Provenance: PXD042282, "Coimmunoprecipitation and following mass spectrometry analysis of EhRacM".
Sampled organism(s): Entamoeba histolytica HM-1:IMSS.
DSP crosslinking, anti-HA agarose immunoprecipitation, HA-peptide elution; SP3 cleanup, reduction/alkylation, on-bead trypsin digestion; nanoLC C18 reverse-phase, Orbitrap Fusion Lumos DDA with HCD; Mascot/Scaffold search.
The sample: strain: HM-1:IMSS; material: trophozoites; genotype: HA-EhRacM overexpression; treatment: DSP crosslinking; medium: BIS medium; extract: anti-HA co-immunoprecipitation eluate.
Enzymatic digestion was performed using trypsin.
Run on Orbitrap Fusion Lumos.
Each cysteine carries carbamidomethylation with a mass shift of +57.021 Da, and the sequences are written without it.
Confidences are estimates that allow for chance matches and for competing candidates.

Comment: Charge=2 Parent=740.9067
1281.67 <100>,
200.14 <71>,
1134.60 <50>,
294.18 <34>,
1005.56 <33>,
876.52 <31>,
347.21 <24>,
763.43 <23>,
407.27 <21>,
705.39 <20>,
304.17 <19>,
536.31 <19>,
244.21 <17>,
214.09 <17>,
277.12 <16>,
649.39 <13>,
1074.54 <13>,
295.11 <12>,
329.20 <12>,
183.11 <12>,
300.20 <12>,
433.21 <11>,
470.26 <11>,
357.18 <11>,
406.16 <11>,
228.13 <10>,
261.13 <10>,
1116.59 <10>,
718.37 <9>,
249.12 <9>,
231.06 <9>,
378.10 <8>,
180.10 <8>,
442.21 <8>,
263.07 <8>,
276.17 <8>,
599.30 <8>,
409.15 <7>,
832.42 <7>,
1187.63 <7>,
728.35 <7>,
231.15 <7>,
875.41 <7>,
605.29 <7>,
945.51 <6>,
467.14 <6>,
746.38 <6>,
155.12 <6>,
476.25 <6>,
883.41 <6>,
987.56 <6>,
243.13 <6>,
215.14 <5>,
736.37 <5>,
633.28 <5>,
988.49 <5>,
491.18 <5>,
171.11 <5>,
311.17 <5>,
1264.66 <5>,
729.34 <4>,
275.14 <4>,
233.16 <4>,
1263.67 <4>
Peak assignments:
ion	m/z
y2	294.18
y3	407.27
y4	536.31
y5	649.39
y6	763.43
y7	876.52
y8	1005.56
y9	1134.60
y10	1281.67
y11^2	705.39
b2	200.14
b3	347.21
b4	476.25
b6	718.37
b7	832.42
b8	945.51
b9	1074.54
b10	1187.63
y2-18	276.17
y8-18	987.56
y9-18	1116.59
y10-18	1263.67
b2-17	183.11
b3-18	329.20
int(EL-28)	215.14
int(LN)	228.13
int(EL)	243.13
int(FE-28)	249.12
int(FE)	277.12
int(ELN)	357.18
int(FEE)	406.16
int(ELNL)	470.26
y10-18 isotope	1264.66
ID: AKFEELNLELFK
Reliability: 99%
Mods: none
Formula: C70H109N15O20
Error: +1.0 ppm
Explained intensity: 71%
Cleavages seen: 10 of 11
Species: Entamoeba histolytica